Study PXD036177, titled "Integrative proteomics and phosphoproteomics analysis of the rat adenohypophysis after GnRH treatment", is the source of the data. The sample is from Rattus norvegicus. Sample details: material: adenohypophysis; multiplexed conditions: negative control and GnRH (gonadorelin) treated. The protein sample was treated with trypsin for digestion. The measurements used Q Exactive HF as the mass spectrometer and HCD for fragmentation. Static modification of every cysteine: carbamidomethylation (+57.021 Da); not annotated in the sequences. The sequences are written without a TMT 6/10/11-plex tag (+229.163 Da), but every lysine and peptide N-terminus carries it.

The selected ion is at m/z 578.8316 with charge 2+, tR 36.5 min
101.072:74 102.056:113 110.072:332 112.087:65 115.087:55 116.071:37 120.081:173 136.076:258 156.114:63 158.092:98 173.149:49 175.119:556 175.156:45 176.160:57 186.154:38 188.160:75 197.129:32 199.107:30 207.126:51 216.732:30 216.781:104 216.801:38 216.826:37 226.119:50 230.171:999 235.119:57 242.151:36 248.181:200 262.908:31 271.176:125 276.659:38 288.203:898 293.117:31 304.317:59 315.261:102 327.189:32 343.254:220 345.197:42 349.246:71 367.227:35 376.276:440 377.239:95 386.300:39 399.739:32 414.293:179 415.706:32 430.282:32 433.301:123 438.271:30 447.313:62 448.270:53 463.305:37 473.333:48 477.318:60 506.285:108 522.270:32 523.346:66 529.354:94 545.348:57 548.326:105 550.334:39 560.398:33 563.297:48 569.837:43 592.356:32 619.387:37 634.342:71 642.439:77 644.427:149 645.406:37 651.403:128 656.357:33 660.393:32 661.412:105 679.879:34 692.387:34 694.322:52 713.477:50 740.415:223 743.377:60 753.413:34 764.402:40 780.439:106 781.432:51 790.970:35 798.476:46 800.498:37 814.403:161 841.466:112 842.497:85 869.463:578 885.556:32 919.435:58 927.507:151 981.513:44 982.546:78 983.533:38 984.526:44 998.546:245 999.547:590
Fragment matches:
| m/z | ion |
|---|---|
| 175.12 | y(1) +R |
| 288.20 | y(2) +I |
| 743.38 | y(5) +YYE |
| 814.40 | y(6) +A |
| 343.25 | b(1) +L |
| 414.29 | b(2) +A |
| 740.42 | b(4) +YY |
| 869.46 | b(5) +E |
| 982.55 | b(6) +I |
| 158.09 | y(1)-NH3 |
| 271.18 | y(2)-NH3 |
| 315.26 | a(1) |
| 386.30 | a(2) |
| 841.47 | a(5) |
| 102.06 | imm. E |
| 112.09 | imm. R-NH3 |
| 136.08 | imm. Y |
| 230.17 | cleaved tag |
Proposed peptide: LAYYEIR
Chance of being right: 90%
Elemental formula: C52[13C]4H86N11[15N]O14 | Calculated mass: 1155.6491 Da | Share of listed intensity explained: 44%